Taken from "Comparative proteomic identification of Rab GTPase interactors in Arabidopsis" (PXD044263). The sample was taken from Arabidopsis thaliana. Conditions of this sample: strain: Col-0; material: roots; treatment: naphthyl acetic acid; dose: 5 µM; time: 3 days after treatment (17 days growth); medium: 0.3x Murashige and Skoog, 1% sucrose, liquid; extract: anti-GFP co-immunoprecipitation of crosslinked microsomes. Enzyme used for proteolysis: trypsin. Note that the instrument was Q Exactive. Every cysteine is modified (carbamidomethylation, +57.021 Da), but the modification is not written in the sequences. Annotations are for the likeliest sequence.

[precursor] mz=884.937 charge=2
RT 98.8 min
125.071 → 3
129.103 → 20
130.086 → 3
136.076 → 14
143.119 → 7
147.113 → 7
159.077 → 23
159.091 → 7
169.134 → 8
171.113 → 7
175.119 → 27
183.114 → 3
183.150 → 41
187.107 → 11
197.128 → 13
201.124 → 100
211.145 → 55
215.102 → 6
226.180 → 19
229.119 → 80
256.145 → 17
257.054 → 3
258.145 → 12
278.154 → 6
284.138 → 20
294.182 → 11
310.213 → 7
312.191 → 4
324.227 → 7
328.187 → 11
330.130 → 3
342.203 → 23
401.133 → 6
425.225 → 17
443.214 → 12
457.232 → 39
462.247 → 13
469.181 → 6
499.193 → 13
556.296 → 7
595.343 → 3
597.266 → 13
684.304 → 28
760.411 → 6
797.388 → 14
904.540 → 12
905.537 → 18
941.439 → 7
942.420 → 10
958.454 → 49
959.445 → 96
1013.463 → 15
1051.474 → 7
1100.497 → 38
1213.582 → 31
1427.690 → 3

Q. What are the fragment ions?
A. 147.113 (y1), 278.154 (y2), 425.225 (y3), 597.266 (y5), 684.304 (y6), 797.388 (y7), 1013.463 (y9), 1100.497 (y10), 1213.582 (y11), 229.119 (b2), 342.203 (b3), 457.232 (b4), 556.296 (b5), 129.103 (y1-18), 130.086 (y1-17), 201.124 (a2), 187.107 (internal-DV-28), 215.102 (internal-DV), 258.145 (internal-LSG), 328.187 (internal-IDV)

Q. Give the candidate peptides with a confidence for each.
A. DLIDVLSSELSGDFMK (99%)

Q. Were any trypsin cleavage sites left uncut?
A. The peptide contains none.

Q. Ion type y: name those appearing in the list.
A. y1, y2, y3, y5, y6, y7, y9, y10 and y11.

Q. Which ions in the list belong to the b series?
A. b2, b3, b4 and b5.

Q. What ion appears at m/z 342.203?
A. Peak m/z 342.203 -> b3: the first 3 residues (DLI), charge 1+.